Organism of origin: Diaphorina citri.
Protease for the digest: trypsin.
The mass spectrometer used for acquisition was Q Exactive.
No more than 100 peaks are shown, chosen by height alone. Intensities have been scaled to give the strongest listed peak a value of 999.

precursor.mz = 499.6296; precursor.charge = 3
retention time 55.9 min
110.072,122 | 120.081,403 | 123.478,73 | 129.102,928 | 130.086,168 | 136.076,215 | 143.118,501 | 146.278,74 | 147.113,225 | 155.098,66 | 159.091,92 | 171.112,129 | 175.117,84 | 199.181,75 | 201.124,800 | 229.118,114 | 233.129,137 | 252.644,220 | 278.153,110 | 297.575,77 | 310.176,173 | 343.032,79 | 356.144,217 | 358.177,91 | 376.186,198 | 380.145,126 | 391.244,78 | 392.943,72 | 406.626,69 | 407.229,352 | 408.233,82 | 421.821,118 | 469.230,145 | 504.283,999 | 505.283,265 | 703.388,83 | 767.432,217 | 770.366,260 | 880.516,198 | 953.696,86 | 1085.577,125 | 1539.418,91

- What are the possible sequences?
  {"GLLKPEELLPPYK": "very high"}

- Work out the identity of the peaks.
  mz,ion
147.113,y1
310.176,y2
407.229,y3
504.283,y4
252.644,y4 2+
1085.577,y9
171.112,b2
767.432,b7
880.516,b8
129.102,y1-H2O
130.086,y1-NH3
143.118,a2
356.144,int(PEE)
358.177,int(PPY)
469.230,int(PEEL)
136.076,imm Y
408.233,y3 isotope
505.283,y4 isotope

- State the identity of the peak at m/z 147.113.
  You are looking at y1 at m/z 147.113, which corresponds to the last residue (K), charge 1+.

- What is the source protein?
  LOW QUALITY PROTEIN: apolipophorins-like (LOC103505251, A0A3Q0IJI9), residues 2545 to 2557.